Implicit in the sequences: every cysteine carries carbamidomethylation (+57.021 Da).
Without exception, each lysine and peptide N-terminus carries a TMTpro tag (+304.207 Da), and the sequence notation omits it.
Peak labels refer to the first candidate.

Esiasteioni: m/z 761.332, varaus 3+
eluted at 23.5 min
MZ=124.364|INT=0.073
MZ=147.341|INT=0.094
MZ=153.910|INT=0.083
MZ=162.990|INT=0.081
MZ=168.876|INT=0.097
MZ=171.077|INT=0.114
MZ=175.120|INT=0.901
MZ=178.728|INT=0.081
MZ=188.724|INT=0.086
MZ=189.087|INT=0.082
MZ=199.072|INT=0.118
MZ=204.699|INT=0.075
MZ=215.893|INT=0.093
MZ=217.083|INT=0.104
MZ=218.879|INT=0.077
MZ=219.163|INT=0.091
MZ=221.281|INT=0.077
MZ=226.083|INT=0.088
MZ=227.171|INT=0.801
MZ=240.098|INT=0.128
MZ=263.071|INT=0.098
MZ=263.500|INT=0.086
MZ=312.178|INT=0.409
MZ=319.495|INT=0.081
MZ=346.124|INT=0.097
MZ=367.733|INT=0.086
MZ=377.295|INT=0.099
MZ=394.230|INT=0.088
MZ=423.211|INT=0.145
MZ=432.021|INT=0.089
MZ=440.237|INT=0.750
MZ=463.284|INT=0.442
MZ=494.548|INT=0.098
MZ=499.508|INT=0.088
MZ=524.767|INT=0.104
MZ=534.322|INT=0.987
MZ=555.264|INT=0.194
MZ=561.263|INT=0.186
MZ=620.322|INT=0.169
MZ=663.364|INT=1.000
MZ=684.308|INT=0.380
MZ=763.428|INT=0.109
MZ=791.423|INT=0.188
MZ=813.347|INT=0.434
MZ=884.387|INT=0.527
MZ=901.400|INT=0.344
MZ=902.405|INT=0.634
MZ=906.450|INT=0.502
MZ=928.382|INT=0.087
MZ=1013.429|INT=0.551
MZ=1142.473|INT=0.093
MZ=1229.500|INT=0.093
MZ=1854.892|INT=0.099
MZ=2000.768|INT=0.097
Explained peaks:
175.120	y(1)
189.087	internal SE-CO
199.072	internal SE-H2O
217.083	internal SE
263.071	internal DM(ox)
312.178	y(2)
346.124	internal SEE
423.211	y(3)-NH3
440.237	y(3)
463.284	b(2)
534.322	b(3)
555.264	y(4)
663.364	b(4)
684.308	y(5)
763.428	a(5)
791.423	b(5)
813.347	y(6)
884.387	y(7)
906.450	b(6)
1013.429	y(8)
1142.473	y(9)
1229.500	y(10)
Likeliest peptide: GTAEQDM(ox)SEEAEEDQHR
Certainty: very strong
Could also be: -
Mods: oxidation on M7
Monoisotopic mass: 2280.9725 Da
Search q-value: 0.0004
From protein: Erythrocyte membrane protein band 4.1-like 2 (Epb41l2, A0A0G2K162)
Taxon: Rattus norvegicus
Observed mass: 2280.974 Da
Residues the ladder does not order: G1-T2

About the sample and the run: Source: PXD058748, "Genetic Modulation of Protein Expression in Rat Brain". Organism: Rattus norvegicus. The sample: material: whole brain. The sample was digested using trypsin. Which instrument and fragmentation? Orbitrap Fusion and HCD.